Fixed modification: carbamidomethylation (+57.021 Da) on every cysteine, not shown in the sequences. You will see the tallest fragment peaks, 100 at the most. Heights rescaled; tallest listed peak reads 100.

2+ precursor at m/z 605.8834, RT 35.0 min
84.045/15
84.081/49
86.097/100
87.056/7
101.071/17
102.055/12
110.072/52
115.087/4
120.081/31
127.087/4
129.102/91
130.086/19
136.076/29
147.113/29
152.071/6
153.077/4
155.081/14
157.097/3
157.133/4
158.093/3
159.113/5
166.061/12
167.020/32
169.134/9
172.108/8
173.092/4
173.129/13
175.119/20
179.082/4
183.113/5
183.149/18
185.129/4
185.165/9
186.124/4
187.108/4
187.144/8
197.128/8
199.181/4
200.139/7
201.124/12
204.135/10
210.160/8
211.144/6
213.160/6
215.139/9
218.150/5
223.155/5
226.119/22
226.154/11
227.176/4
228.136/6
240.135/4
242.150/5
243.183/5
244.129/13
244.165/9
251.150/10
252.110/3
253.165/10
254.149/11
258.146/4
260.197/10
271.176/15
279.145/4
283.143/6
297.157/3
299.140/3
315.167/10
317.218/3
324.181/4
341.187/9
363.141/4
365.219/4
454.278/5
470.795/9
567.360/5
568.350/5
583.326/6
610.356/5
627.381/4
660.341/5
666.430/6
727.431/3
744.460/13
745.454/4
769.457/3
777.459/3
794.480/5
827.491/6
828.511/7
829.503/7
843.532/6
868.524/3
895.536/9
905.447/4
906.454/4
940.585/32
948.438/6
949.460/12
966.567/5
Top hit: [+43.0058]-KVPVSVNLLAK
Estimated probability: 70%
Other candidates: K[+43.0058]VPVSVNLLAK, 20%
The fragments leave the site open.
Source protein: Ribosomal L1 domain-containing protein 1 (Rsl1d1, Q8BVY0); Protein positions: 177-187; Precursor neutral mass: 1209.752 Da
Fragment annotation, assuming the first: 84.081 is imm(K-NH3); 86.097 is imm(L/I); 87.056 is imm(N); 129.102 is y(1)-H2O+; 130.086 is y(1)-NH3+; 147.113 is y(1)+; 172.108 is b(1)+; 200.139 is y(2)-H2O+; 201.124 is y(2)-NH3+; 218.150 is y(2)+; 243.183 is a(2)+; 253.165 is b(2)-H2O+; 254.149 is b(2)-NH3+; 271.176 is b(2)+; 470.795 is y(9)++; 610.356 is internal PVSVNL; 727.431 is y(7)-NH3+; 744.460 is y(7)+; 843.532 is y(8)+; 940.585 is y(9)+

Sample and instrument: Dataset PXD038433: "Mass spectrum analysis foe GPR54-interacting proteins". The sample material stems from Mus musculus. Experimental condition: strain: RAW264.7; material: macrophage cell line whole-cell lysate; time: 20 minutes; extract: anti-Gpr54 immunoprecipitation, on-bead tryptic digest. Digestion of the proteins employed trypsin. Which instrument and fragmentation? Q Exactive and HCD.